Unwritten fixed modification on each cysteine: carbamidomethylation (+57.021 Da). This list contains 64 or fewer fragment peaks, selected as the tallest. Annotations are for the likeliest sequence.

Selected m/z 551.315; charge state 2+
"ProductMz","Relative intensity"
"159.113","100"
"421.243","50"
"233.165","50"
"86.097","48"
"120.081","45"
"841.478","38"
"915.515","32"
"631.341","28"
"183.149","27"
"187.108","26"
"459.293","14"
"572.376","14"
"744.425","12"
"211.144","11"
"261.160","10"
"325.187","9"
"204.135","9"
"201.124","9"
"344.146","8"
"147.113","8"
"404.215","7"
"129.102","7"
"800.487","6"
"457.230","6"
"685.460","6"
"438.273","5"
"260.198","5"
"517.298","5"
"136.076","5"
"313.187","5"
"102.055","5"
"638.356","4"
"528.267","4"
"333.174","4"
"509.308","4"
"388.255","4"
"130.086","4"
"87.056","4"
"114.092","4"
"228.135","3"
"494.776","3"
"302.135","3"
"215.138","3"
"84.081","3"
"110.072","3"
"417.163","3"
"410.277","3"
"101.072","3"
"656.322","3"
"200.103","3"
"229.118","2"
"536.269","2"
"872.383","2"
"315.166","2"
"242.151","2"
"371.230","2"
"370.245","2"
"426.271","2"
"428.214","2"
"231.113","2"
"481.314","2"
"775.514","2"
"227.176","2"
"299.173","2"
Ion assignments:
| m/z | ion |
|---|---|
| 159.11 | a2+ |
| 86.10 | imm. L/I |
| 915.52 | y8+ |
| 187.11 | b2+ |
| 459.29 | y4+ |
| 572.38 | y5+ |
| 344.15 | int(DDL) |
| 147.11 | y1+ |
| 129.10 | y1-H2O+ |
| 800.49 | y7+ |
| 457.23 | int(DDLL) |
| 685.46 | y6+ |
| 260.20 | y2+ |
| 313.19 | int(LAQ) |
| 388.26 | y3+ |
| 130.09 | y1-NH3+ |
| 302.14 | b3+ |
| 84.08 | imm. K-NH3 |
| 417.16 | b4+ |
| 101.07 | imm. Q |
| 371.23 | y3-NH3+ |
| 370.25 | y3-H2O+ |
| 426.27 | int(LLAQ) |
Interpretation: SVDDLLAQIK (0.90)
PTMs: none | Elemental formula: C48H84N12O17 | Theoretical neutral mass: 1100.6077 Da | Matched intensity: 44% | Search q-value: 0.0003 | Residues whose order the peaks leave open: S1-V2

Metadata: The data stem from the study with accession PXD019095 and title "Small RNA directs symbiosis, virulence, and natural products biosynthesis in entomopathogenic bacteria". This one is from Photorhabdus laumondii. Enzyme: trypsin. MS used: Q Exactive.